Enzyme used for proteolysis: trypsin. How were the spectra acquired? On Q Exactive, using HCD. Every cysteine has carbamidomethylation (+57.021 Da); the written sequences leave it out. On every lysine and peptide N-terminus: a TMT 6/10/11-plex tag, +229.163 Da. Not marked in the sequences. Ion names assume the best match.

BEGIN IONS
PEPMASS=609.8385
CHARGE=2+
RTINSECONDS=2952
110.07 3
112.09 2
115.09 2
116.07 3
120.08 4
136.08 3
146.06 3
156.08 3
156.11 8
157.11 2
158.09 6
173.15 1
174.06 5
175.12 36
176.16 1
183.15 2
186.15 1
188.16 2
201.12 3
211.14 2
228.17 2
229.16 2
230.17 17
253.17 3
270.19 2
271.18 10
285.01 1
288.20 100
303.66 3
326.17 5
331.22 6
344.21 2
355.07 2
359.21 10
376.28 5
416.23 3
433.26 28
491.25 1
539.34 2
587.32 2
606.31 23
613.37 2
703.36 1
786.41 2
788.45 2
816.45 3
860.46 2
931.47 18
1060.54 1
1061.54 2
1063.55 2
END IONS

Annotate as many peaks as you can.
y(1): 175.12
y(2): 288.20
y(5): 613.37
y(7): 860.46
b(1): 359.21
b(2): 416.23
b(3): 606.31
b(4): 703.36
b(5): 816.45
b(6): 931.47
y(1)-18: 157.11
y(1)-17: 158.09
y(2)-18: 270.19
y(2)-17: 271.18
y(6)-17: 786.41
a(1): 331.22
a(5): 788.45
PL-28 internal: 183.15
PL internal: 211.14
PLD internal: 326.17
immonium R-17: 112.09
cleaved tag: 230.17

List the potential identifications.
EGW(kyn)PLDIR
Confidence: 0.90
Runners-up: none found

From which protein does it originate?
Aconitate hydratase, mitochondrial (Aco2, Q99KI0), residues 371 to 378.

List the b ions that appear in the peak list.
b1, b2, b3, b4, b5 and b6.

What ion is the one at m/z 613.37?
What appears at m/z 613.37 is y(5), namely the last 5 residues (PLDIR), charge 1+.